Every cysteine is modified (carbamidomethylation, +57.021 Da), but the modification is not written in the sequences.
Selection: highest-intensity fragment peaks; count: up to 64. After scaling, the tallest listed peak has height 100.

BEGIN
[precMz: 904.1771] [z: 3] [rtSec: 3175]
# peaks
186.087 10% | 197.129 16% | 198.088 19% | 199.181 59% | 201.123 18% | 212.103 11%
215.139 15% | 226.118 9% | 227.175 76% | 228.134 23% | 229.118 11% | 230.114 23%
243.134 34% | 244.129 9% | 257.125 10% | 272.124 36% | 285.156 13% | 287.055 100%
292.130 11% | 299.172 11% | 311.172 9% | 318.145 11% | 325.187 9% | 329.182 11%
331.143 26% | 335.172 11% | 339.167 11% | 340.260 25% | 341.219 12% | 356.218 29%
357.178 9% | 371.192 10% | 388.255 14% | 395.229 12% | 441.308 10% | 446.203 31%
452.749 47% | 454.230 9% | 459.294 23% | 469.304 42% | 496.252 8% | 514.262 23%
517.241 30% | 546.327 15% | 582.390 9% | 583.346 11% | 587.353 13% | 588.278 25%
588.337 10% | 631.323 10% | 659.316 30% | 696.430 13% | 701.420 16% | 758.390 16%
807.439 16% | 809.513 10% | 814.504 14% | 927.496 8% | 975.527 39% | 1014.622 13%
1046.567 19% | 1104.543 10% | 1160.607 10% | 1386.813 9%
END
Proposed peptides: {"LLLEINLGATAIGTGLNAAPGYQAAAVK": 0.99}
Monoisotopic mass: 2709.5065 Da; Cleavages seen: 14 of 27; Protein: Aspartate ammonia-lyase (aspA, A0AAW4ATN2); Residues: 235-262
Identified fragments: [(199.181, "a2"), (212.103, "internal GAT-H2O"), (226.118, "internal APG"), (227.175, "b2"), (230.114, "internal GAT"), (244.129, "internal ATA"), (257.125, "internal NAA"), (285.156, "internal NLG"), (299.172, "internal LNA"), (318.145, "internal PGY"), (329.182, "internal IGTG"), (339.167, "internal EIN-H2O"), (340.260, "b3"), (341.219, "internal INL"), (356.218, "internal LLE"), (357.178, "internal EIN"), (388.255, "y4"), (441.308, "a4"), (446.203, "internal PGYQ"), (452.749, "y9++"), (459.294, "y5"), (469.304, "b4"), (517.241, "internal PGYQA"), (582.390, "b5"), (587.353, "y6"), (588.278, "internal PGYQAA"), (696.430, "b6"), (807.439, "y8"), (809.513, "b7"), (975.527, "y10"), (1046.567, "y11"), (1160.607, "y12")]

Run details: Sample source (organism): Vibrio anguillarum. Cultures in LB with 2% salt (LBs20) at 25°C harvested at several OD600 values or grown in M9va with salmon serum; pellet and secretome separated, bead homogenization, TCA precipitation, trypsin digestion, nanoLC-MS/MS on Ultimate 3000 with Q Exactive. The enzyme used for digestion was trypsin. MS/MS on Q Exactive, fragmentation by HCD.